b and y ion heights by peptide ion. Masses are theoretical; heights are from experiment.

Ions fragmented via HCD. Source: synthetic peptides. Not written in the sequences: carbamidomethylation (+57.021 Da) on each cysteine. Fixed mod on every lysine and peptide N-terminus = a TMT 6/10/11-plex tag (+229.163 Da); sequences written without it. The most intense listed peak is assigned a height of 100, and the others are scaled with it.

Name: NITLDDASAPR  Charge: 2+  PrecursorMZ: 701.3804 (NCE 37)
-----
175.119	18 (y1)
272.172	23 (y2)
343.209	7 (y3)
344.213	60 (b1)
430.241	6 (y4)
457.297	28 (b2)
501.278	100 (y5)
558.345	27 (b3)
616.305	50 (y6)
671.429	13 (b4)
731.332	10 (y7)
786.456	33 (b5)
844.416	9 (y8)
901.483	50 (b6)
945.464	24 (y9)
972.520	13 (b7)
1058.548	13 (y10)
1059.552	24 (b8)
1130.589	8 (b9)
1227.642	6 (b10)
-----

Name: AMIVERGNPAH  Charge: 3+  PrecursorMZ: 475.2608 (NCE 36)
-----
156.077	95 (y1)
227.114	4 (y2)
301.207	6 (b1)
324.167	4 (y3)
432.248	12 (b2)
465.276	6 (b6(2+))
493.786	5 (b7(2+))
495.231	1 (y5)
545.332	13 (b3)
550.808	100 (b8(2+))
599.334	39 (b9(2+))
634.853	47 (b10(2+))
644.400	8 (b4)
773.443	5 (b5)
879.443	2 (y8)
992.527	1 (y9)
1100.608	2 (b8)
-----

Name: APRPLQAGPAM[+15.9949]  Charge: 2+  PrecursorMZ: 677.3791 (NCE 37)
-----
166.053	37 (y1)
237.090	18 (y2)
301.207	66 (b1)
334.143	36 (y3)
382.753	12 (b5(2+))
391.165	20 (y4)
398.260	3 (b2)
446.782	31 (b6(2+))
462.202	6 (y5)
482.301	24 (b7(2+))
510.811	94 (b8(2+))
554.361	16 (b3)
559.338	79 (b9(2+))
594.856	100 (b10(2+))
651.414	2 (b4)
764.498	10 (b5)
800.397	2 (y8)
892.557	22 (b6)
963.594	16 (b7)
1020.615	56 (b8)
1053.551	11 (y10)
1188.705	4 (b10)
-----

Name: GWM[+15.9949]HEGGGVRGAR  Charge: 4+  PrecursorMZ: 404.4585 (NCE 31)
-----
175.119	8 (y1)
246.156	1 (y2)
287.192	7 (b1)
303.178	11 (y3)
308.188	1 (y6(2+))
332.509	25 (y10(3+))
336.699	5 (y7(2+))
365.209	81 (y8(2+))
379.186	5 (b4(2+))
429.731	100 (y9(2+))
443.708	3 (b5(2+))
473.271	27 (b2)
498.260	37 (y10(2+))
529.240	4 (b8(2+))
620.306	15 (b3)
729.411	2 (y8)
757.365	1 (b4)
-----

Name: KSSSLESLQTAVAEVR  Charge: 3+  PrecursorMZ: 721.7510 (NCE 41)
-----
175.119	64 (y1)
202.119	1 (y3(2+))
274.187	74 (y2)
294.218	5 (b1(2+))
337.734	9 (b2(2+))
381.250	18 (b3(2+))
403.230	5 (y3)
424.766	50 (b4(2+))
474.267	19 (y4)
481.308	29 (b5(2+))
545.829	100 (b6(2+))
573.336	18 (y5)
587.428	9 (b1)
589.345	91 (b7(2+))
644.373	29 (y6)
645.887	29 (b8(2+))
658.364	2 (y12(2+))
674.460	3 (b2)
709.916	31 (b9(2+))
745.420	40 (y7)
760.440	10 (b10(2+))
761.492	4 (b3)
795.959	3 (b11(2+))
845.493	2 (b12(2+))
848.524	10 (b4)
873.479	28 (y8)
961.608	7 (b5)
986.563	11 (y9)
1073.595	20 (y10)
1090.651	13 (b6)
1177.683	11 (b7)
1202.638	8 (y11)
1290.767	4 (b8)
1315.722	4 (y12)
1402.754	3 (y13)
1576.818	4 (y15)
-----

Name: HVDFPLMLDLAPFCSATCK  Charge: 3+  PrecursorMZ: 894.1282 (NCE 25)
-----
376.276	5 (y1)
413.226	6 (b5(2+))
466.298	1 (b2)
469.768	17 (b6(2+))
478.231	2 (y6(2+))
535.289	18 (b7(2+))
536.306	6 (y2)
551.765	1 (y7(2+))
581.324	4 (b3)
591.831	7 (b8(2+))
600.291	51 (y8(2+))
635.810	11 (y9(2+))
637.354	9 (y3)
649.344	100 (b9(2+))
705.886	16 (b10(2+))
708.391	6 (y4)
728.393	10 (b4)
741.405	9 (b11(2+))
795.423	10 (y5)
938.530	7 (b6)
955.454	9 (y6)
1069.570	5 (b7)
1102.522	4 (y7)
1182.654	2 (b8)
1199.575	64 (y8)
1270.612	8 (y9)
1297.681	7 (b9)
1383.696	1 (y10)
1410.765	6 (b10)
1481.802	21 (b11)
1498.723	1 (y11)
-----

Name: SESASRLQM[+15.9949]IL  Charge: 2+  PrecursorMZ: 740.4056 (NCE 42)
-----
132.102	9 (y1)
245.186	19 (y2)
317.202	50 (b1)
424.227	80 (b6(2+))
446.245	59 (b2)
480.769	17 (b7(2+))
533.277	45 (b3)
544.799	78 (b8(2+))
604.314	100 (b4)
618.316	9 (b9(2+))
691.346	44 (b5)
847.447	8 (b6)
960.531	5 (b7)
1088.590	5 (b8)
-----

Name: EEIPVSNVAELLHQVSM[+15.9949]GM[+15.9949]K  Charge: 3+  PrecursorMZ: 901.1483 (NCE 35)
-----
359.213	16 (b1)
376.276	71 (y1)
488.255	47 (b2)
580.333	11 (y3)
589.797	14 (y8(2+))
601.339	100 (b3)
698.392	7 (b4)
797.461	39 (b5)
814.400	13 (y5)
830.959	14 (b13(2+))
884.493	22 (b6)
894.988	26 (b14(2+))
944.523	14 (b15(2+))
998.536	54 (b7)
1041.527	11 (y7)
1097.604	23 (b8)
1168.641	17 (b9)
1178.586	10 (y8)
1297.684	41 (b10)
1410.768	32 (b11)
1523.852	28 (b12)
-----

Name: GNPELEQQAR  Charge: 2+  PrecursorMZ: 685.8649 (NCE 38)
-----
175.119	64 (y1)
246.156	11 (y2)
287.192	39 (b1)
374.215	7 (y3)
401.235	100 (b2)
485.751	4 (y8(2+))
498.287	5 (b3)
502.273	51 (y4)
627.330	79 (b4)
631.316	12 (y5)
740.414	45 (b5)
744.400	33 (y6)
869.457	49 (b6)
873.442	5 (y7)
970.495	60 (y8)
997.515	17 (b7)
1084.538	10 (y9)
1125.574	10 (b8)
1196.611	12 (b9)
-----

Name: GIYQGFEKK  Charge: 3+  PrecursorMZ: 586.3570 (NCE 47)
-----
287.192	100 (b1)
367.270	8 (y2(2+))
376.276	50 (y1)
400.276	72 (b2)
431.792	3 (y3(2+))
505.326	4 (y4(2+))
533.837	5 (y5(2+))
563.339	37 (b3)
597.866	3 (y6(2+))
679.398	6 (y7(2+))
691.398	22 (b4)
733.534	5 (y2)
748.419	17 (b5)
862.576	2 (y3)
895.488	8 (b6)
1009.645	2 (y4)
1024.530	10 (b7)
1066.666	6 (y5)
-----

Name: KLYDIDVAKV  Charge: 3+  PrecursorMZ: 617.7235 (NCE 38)
-----
294.218	10 (b1(2+))
350.760	13 (b2(2+))
432.291	11 (b3(2+))
475.344	15 (y2)
489.805	100 (b4(2+))
546.381	26 (y3)
587.428	3 (b1)
603.860	75 (b6(2+))
645.450	23 (y4)
653.395	13 (b7(2+))
688.913	9 (b8(2+))
700.512	1 (b2)
760.477	17 (y5)
863.576	2 (b3)
873.561	19 (y6)
978.602	6 (b4)
988.588	6 (y7)
1091.687	1 (b5)
1151.651	3 (y8)
1206.714	7 (b6)
1264.735	2 (y9)
1305.782	2 (b7)
1376.819	2 (b8)
-----